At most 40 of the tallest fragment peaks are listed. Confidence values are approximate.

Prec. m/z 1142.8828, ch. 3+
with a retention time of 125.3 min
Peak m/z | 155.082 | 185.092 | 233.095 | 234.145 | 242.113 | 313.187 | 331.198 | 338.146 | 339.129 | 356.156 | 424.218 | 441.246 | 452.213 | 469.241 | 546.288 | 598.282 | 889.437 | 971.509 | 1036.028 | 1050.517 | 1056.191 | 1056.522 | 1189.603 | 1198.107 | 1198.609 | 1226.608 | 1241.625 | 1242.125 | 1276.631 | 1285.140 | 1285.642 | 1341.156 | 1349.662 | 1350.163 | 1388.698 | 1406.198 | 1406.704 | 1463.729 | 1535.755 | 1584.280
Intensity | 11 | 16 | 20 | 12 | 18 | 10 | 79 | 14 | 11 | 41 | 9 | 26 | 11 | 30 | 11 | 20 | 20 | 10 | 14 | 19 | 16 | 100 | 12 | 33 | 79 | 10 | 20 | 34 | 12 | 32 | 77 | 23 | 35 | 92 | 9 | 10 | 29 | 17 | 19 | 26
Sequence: EMPGSNIESSPEVEERPAVLSALDQSQSQPSK
Confidence: very likely, 90%
Formula: C142H232N40O56S; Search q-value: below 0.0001; Protein's organism: Mus musculus; Residues the ladder does not order: E1-M2, P3-N6, P11-V19, L20-D24, Q25-Q27, S28-Q29, S31-K32
Explained peaks: 1350.163 = y25++ M+1, 1198.609 = y22++ M+1, 331.198 = y3+, 1285.642 = y24++ M+1, 356.156 = int. PGSN, 1349.662 = y25++, 1242.125 = y23++ M+1, 1198.107 = y22++, 1285.140 = y24++, 469.241 = int. PGSNI, 1406.704 = y26++ M+1, 441.246 = y4-H2O+, 1341.156 = y25-NH3++, 598.282 = int. PGSNIE, 233.095 = a2+, 1241.625 = y23++, 889.437 = y8+, 242.113 = int. PGS, 1056.191 = y30+++, 1276.631 = y24-NH3++, 1189.603 = y22-NH3++, 234.145 = y2+, 546.288 = y5+, 1406.198 = y26++, 313.187 = y3-H2O+, 1388.698 = y13+

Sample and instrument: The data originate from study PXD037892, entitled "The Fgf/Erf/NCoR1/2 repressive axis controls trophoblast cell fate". Sampled organism(s): Mus musculus. Conditions of this sample: strain: TSGFP trophoblast stem cell line; material: trophoblast stem cells; genotype: Tbl1x-3xFlag overexpression; treatment: PD0325901; dose: 3 µM; extract: anti-FLAG co-immunoprecipitation of nuclear extract, on-bead digest; method: Orbitrap Fusion Lumos. Proteins were subjected to digestion with trypsin. Fragmented by HCD.